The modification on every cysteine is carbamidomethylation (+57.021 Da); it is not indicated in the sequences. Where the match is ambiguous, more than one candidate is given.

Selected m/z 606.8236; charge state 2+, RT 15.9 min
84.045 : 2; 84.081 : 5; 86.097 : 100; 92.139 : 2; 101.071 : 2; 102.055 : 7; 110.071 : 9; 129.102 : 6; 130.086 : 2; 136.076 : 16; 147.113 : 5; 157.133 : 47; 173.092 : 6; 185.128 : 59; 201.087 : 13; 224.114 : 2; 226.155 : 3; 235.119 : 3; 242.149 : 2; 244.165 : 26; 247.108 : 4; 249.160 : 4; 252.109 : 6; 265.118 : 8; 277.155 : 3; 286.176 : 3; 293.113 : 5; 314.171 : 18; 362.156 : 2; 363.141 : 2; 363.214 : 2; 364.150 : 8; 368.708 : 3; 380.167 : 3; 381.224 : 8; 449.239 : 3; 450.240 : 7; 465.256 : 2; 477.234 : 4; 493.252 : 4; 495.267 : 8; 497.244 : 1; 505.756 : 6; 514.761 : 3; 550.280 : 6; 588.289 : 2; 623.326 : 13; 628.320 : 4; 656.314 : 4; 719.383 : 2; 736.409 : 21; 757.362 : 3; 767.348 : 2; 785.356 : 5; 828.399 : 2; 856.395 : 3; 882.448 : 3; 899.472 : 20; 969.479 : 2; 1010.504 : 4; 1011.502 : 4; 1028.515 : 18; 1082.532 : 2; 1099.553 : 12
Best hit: IAEYLQNHPK
Chance of being right: 99%
Molecular formula: C55H85N15O16
Monoisotopic mass: 1211.6299 Da
Bond coverage: 9 of 9
Precursor neutral mass: 1211.633 Da
Order not shown by the fragments: none
What each peak is:
Imm-E-H2O 84.045
Imm-K-NH3 84.081
Imm-L/I 86.097
Imm-Q 101.071
Imm-E 102.055
Imm-H 110.071
y1-H2O 129.102
y1-NH3 130.086
Imm-Y 136.076
y1 147.113
a2 157.133
internal-AE-CO 173.092
b2 185.128
internal-AE 201.087
internal-NH-CO 224.114
y2-H2O 226.155
internal-HP 235.119
internal-LQ 242.149
y2 244.165
internal-YL-CO 249.160
internal-NH 252.109
internal-EY-CO 265.118
internal-YL 277.155
a3 286.176
internal-EY 293.113
b3 314.171
y3-H2O 363.214
internal-AEY 364.150
y6²⁺ 368.708
internal-QNH 380.167
y3 381.224
a4 449.239
y7²⁺ 450.240
b4 477.234
internal-LQNH 493.252
y4 495.267
y8-H2O²⁺ 505.756
y8²⁺ 514.761
y9²⁺ 550.280
y5 623.326
y6-NH3 719.383
y6 736.409
y7-NH3 882.448
y7 899.472
b8 969.479
y8-H2O 1010.504
y8-H2O isotope 1011.502
y8 1028.515
y9-NH3 1082.532
y9 1099.553

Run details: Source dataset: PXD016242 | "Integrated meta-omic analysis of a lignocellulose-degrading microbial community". Sample conditions: organism: SEM1b microbial consortium (Ruminiclostridium thermocellum, Coprothermobacter proteolyticus, Methanothermobacter thermautotrophicus and others); material: cells from culture; medium: spruce cellulose medium; time: 23 h. Enzyme: trypsin. Note that the data were acquired on Q Exactive with HCD fragmentation.